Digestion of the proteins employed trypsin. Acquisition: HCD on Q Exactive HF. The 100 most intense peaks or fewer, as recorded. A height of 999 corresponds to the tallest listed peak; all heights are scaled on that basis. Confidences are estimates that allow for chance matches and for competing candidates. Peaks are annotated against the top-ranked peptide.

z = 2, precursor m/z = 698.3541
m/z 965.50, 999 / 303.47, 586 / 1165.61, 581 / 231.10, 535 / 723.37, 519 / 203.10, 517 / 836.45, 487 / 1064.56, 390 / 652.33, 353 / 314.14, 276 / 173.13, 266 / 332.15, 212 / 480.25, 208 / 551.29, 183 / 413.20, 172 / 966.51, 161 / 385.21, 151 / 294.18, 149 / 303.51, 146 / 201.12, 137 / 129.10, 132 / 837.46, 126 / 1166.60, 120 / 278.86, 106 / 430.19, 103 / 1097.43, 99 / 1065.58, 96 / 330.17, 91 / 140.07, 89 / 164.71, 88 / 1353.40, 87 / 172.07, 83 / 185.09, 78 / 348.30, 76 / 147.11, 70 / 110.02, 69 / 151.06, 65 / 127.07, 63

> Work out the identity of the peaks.
147.11 y1
294.18 y2
480.25 y4
551.29 y5
652.33 y6
723.37 y7
836.45 y8
965.50 y9
1064.56 y10
1165.61 y11
231.10 b2
332.15 b3
129.10 y1-H2O
314.14 b3-H2O
413.20 b4-H2O
203.10 a2
173.13 internal TV-CO
201.12 internal TV
837.46 y8+i
966.51 y9+i
1166.60 y11+i

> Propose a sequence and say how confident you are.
{"TETVELATAGEFK": 0.99}

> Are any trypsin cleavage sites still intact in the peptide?
Zero.

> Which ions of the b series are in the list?
b2 and b3.

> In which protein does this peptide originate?
TEP1-F (Tep4, M9PDR0), residues 71 to 83; the same sequence is also encoded elsewhere (other genes: 1).

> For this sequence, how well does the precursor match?
The calculated m/z is 698.3537, so the error is +0.5 ppm.